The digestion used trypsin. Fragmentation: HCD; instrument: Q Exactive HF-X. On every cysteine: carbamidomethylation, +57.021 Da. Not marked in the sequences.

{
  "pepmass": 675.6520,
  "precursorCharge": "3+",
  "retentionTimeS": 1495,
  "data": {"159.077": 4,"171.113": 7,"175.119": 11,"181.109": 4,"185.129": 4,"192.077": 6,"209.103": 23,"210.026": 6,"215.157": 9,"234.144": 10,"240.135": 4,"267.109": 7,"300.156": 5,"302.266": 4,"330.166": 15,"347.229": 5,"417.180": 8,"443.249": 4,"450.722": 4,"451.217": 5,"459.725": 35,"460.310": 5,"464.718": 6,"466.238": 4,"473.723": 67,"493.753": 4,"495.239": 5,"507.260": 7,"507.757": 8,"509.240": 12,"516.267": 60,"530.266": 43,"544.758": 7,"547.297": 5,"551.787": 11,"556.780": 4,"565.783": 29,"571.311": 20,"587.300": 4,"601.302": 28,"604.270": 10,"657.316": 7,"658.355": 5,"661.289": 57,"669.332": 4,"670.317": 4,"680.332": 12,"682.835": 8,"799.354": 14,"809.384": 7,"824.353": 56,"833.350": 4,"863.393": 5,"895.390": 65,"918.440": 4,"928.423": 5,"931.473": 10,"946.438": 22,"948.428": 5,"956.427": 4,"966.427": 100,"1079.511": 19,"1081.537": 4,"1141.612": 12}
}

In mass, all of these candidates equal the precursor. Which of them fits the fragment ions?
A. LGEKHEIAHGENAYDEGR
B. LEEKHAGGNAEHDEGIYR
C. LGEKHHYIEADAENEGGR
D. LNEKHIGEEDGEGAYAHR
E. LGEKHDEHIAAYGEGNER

(E)
Matching the b and y ions to the spectrum gives 8 for A, 2 for B, 8 for C, 2 for D and 20 for E.

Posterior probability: 99%
Explained peaks: 171.11 b2; 175.12 y1; 185.13 int(IA); 267.11 int(EH); 300.16 b3; 464.72 b8-H2O^2+; 473.72 b8^2+; 530.27 b9^2+; 547.30 b5-H2O; 556.78 b10-H2O^2+; 565.78 b10^2+; 601.30 b11^2+; 604.27 y5; 661.29 y6; 680.33 b6; 682.84 b12^2+; 799.35 y14^2+; 809.38 b7; 824.35 y7; 863.39 y15^2+; 895.39 y8; 918.44 a8; 928.42 b8-H2O; 946.44 b8; 956.43 y17^2+; 966.43 y9; 1079.51 y10